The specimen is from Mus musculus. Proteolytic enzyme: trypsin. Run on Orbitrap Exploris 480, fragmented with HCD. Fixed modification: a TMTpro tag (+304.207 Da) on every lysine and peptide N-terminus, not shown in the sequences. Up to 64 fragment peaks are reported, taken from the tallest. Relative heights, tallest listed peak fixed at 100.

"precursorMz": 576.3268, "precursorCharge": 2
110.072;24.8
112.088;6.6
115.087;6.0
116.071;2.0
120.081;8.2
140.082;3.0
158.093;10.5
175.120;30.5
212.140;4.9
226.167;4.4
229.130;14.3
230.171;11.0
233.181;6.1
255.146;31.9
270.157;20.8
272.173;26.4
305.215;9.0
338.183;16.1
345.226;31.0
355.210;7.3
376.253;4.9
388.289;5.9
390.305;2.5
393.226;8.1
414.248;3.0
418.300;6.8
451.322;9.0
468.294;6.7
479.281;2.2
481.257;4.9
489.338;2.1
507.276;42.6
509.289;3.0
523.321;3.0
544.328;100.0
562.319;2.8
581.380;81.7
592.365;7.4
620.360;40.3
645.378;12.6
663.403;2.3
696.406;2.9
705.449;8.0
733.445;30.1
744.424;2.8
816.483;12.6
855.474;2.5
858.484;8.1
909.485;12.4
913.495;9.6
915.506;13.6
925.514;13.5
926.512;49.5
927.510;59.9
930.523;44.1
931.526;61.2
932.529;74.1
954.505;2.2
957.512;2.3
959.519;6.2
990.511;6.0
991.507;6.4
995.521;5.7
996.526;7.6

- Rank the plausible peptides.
  1. SDLLM[+15.9949]PR 0.98

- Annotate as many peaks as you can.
  precursor-CH4SO(2+) 544.328
y5-CH4SO 581.380
b2 507.276
b3 620.360
y2-NH3 255.146
y1 175.120
b4 733.445
y2 272.173
y5 645.378
b5-CH4SO 816.483
y1-NH3 158.093
tag ion 305.215
a4 705.449
a3 592.365
y3-CH4SO 355.210
y4-CH4SO 468.294
imm. R-NH3 112.088
b6-H2O 959.519
y6-CH4SO 696.406
a2 479.281

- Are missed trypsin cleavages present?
  Zero missed sites.

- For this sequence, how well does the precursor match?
  We calculate m/z 576.3243, so the error is +4.3 ppm.